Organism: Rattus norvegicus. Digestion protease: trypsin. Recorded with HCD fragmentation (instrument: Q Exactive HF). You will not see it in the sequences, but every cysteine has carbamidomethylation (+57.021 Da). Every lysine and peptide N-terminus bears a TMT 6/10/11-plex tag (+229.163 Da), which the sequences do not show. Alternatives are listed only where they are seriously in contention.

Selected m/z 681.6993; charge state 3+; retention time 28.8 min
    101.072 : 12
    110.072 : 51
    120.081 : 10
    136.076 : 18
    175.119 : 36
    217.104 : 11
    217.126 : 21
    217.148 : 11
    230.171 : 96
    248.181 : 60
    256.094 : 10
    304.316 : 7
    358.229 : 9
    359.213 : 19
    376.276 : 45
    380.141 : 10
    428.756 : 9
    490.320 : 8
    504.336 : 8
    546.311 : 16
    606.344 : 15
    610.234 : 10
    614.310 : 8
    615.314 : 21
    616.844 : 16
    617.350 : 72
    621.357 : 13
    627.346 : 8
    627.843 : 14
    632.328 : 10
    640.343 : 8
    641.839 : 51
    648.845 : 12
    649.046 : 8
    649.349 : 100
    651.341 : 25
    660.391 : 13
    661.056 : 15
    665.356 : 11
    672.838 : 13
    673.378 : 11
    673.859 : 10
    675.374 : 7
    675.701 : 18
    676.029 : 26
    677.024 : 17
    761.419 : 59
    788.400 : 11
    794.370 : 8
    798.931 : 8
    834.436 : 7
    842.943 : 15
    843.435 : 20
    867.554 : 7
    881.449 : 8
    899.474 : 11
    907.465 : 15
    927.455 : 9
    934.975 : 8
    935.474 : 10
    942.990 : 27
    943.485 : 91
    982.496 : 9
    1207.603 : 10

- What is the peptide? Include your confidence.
  EFQCMKPCQK
P(correct): 98%

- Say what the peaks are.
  {"y1": 376.276, "y2": 504.336, "y4": 761.419, "y9++": 842.943, "b1": 359.213, "b4": 794.370, "b6++": 641.839, "y6-NH3++": 616.844, "y9-NH3++": 834.436, "a3": 606.344, "prec-H2O+++": 675.701, "prec-NH3+++": 676.029, "imm Q": 101.072, "imm F": 120.081, "whole tag": 230.171}

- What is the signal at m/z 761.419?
  You are looking at y4 at m/z 761.419, which corresponds to the last 4 residues (PCQK), charge 1+.

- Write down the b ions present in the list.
  b1, b4 and b6.